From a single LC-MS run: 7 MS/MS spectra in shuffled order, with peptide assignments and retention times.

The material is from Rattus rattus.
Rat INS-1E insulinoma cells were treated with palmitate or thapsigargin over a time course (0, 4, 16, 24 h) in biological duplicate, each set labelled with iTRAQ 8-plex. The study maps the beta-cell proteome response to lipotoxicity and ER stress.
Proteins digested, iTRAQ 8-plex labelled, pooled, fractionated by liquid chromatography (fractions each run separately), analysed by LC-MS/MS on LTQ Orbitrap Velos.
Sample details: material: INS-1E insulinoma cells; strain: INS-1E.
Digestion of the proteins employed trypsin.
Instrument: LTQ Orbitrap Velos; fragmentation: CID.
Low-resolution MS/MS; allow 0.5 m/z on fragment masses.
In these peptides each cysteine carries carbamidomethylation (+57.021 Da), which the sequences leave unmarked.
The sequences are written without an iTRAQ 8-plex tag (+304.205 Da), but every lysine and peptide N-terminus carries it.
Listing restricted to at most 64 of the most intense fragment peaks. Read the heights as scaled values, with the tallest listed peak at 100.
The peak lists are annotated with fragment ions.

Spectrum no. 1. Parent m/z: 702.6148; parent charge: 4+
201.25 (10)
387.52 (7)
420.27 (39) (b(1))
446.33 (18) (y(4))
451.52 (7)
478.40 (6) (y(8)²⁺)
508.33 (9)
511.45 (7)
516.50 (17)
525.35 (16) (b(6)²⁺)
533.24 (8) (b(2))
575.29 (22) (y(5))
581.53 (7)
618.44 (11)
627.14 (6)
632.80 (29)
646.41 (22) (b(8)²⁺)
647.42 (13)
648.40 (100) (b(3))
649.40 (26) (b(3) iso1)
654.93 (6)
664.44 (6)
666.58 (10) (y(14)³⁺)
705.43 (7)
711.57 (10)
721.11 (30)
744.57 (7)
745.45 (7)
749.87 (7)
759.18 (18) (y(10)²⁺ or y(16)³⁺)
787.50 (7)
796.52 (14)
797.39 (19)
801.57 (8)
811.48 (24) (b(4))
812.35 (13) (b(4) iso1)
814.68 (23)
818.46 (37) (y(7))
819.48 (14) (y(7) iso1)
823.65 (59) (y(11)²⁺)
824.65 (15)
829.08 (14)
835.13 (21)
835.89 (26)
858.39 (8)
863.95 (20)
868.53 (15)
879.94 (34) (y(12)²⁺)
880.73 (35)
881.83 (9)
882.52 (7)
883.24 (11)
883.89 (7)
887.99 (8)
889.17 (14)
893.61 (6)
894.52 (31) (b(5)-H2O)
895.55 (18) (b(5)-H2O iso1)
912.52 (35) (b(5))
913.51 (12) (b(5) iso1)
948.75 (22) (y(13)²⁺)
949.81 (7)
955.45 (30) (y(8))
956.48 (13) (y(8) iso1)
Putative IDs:
- DLDYTHLEEKHNEEALSR	0.99
Retention time: 37.4 min

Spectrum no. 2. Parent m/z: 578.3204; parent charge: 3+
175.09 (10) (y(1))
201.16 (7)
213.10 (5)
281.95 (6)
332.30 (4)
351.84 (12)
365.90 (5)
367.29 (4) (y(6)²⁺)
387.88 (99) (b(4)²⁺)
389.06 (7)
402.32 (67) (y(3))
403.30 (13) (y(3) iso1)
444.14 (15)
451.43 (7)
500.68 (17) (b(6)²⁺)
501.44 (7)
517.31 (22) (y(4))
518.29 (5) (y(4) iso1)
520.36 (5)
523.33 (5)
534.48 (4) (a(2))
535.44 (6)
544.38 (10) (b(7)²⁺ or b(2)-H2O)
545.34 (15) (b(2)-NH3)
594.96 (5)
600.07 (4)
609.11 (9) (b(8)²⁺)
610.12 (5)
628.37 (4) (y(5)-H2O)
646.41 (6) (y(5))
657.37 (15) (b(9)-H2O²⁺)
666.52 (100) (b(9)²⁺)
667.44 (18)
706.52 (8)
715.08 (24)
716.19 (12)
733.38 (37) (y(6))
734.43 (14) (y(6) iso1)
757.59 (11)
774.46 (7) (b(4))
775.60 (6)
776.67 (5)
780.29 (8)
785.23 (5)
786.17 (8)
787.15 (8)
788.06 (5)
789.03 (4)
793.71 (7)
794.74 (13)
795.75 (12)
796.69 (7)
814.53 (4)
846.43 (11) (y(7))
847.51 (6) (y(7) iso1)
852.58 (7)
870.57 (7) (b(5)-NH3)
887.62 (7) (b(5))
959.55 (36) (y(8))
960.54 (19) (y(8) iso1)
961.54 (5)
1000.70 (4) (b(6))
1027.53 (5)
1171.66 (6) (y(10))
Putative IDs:
- TRPDLISEDVQR	0.99
Retention time: 32.5 min

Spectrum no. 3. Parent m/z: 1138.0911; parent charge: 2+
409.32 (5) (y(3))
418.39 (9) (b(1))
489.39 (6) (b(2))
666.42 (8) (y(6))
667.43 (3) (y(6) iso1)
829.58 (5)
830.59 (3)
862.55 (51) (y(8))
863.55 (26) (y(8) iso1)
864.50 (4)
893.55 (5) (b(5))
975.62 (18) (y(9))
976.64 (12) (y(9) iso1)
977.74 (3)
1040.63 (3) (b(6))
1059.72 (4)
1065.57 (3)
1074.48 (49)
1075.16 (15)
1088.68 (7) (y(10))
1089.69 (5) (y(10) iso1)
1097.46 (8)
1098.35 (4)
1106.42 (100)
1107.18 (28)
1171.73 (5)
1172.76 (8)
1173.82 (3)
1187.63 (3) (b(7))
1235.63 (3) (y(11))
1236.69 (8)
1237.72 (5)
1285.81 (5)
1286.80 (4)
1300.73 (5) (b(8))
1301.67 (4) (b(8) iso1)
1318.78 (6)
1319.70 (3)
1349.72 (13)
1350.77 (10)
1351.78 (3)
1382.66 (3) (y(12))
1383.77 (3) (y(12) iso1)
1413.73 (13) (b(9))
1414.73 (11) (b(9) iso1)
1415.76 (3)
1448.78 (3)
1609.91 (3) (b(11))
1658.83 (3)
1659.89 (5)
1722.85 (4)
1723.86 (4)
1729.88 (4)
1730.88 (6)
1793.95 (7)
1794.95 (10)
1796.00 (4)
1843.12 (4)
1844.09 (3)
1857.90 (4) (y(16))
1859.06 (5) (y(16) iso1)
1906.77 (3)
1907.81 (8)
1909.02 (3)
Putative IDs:
- LAM[Oxidation]QEFM[Oxidation]ILPVGAESFR	0.99
Retention time: 58.5 min

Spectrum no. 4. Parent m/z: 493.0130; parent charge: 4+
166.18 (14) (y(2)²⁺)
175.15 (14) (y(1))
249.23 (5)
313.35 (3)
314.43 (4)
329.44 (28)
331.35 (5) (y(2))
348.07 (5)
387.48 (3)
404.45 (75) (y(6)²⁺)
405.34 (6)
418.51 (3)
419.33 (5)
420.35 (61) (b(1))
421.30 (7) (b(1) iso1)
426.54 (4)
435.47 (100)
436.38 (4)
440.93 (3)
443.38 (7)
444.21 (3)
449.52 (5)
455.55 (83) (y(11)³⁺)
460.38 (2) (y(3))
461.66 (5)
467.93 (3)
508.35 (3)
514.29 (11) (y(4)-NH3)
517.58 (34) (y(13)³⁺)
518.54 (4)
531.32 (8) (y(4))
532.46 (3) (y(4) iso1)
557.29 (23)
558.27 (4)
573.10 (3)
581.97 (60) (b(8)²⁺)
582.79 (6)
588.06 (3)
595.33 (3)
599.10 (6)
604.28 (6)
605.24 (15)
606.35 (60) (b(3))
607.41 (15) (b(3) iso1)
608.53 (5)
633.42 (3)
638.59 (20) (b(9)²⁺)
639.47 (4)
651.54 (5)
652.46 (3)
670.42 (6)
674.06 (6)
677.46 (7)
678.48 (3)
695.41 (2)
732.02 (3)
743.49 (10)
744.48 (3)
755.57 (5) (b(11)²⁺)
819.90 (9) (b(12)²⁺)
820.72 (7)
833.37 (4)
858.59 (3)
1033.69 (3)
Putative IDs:
- DADATRIDIYAERR	0.99
Retention time: 34.6 min

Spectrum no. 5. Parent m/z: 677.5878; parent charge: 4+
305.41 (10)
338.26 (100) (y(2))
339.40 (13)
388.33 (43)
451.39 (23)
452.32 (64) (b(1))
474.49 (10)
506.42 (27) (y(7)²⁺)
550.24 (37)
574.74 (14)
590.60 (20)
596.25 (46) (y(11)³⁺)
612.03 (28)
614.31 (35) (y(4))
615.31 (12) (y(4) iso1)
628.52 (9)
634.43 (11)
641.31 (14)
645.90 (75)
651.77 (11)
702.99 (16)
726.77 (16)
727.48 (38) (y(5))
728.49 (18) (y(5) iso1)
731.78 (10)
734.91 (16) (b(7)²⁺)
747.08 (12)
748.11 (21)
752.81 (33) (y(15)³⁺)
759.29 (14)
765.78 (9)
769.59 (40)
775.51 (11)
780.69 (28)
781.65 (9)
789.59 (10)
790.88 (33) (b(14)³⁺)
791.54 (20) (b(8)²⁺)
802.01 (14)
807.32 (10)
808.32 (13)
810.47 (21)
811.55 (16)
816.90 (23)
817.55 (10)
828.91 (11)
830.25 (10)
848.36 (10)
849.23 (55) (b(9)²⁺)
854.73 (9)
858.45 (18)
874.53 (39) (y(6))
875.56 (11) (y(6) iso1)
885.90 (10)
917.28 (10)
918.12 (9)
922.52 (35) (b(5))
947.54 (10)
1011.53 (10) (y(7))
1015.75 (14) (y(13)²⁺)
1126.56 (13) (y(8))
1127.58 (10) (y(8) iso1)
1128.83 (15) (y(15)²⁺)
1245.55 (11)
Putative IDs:
- M[Oxidation]PEEDNKIDHFIM[Oxidation]EYR	0.99
Retention time: 47.3 min

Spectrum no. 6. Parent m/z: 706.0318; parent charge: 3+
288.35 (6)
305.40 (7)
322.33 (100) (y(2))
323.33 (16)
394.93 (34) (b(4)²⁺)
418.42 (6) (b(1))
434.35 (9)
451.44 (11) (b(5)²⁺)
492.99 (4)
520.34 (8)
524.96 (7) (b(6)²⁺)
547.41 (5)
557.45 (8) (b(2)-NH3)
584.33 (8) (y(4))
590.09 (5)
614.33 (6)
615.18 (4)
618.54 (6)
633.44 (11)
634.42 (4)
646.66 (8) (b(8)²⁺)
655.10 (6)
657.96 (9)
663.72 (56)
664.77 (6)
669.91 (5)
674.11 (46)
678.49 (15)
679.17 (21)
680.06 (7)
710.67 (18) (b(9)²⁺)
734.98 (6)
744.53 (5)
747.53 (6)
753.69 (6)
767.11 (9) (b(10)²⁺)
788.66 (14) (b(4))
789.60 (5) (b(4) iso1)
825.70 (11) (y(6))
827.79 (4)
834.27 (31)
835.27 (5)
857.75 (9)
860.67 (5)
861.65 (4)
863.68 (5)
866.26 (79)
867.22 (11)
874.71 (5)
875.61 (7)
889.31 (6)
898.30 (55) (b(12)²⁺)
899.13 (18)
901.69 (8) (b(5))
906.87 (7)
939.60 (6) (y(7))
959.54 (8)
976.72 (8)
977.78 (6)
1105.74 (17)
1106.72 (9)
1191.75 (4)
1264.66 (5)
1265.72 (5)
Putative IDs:
- IRVDIM[Oxidation]ENQIM[Oxidation]DFR	0.99
Retention time: 46.6 min

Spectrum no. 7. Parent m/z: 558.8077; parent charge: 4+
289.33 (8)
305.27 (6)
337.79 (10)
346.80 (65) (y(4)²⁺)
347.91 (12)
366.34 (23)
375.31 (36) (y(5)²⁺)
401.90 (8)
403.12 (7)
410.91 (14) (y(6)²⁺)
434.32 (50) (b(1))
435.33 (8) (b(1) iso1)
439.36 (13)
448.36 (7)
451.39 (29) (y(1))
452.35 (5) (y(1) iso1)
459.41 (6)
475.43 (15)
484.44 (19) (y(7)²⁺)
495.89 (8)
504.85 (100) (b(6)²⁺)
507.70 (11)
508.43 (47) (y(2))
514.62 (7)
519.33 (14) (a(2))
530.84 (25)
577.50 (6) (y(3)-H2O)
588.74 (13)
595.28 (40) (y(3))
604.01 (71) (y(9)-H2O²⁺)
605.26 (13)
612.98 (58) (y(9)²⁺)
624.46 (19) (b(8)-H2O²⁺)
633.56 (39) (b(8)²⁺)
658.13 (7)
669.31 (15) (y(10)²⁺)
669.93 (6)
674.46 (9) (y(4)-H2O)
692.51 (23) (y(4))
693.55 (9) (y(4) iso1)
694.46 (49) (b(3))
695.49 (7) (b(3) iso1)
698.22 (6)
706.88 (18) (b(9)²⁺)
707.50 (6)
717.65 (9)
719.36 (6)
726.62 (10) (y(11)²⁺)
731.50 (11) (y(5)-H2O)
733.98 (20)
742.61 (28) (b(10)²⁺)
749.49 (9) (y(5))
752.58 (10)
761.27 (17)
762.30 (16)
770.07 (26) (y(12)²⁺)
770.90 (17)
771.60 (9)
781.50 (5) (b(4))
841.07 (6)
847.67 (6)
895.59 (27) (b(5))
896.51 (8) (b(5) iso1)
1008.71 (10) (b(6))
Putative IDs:
- ELFSNLQEFAGPSGK	0.99
Retention time: 55.6 min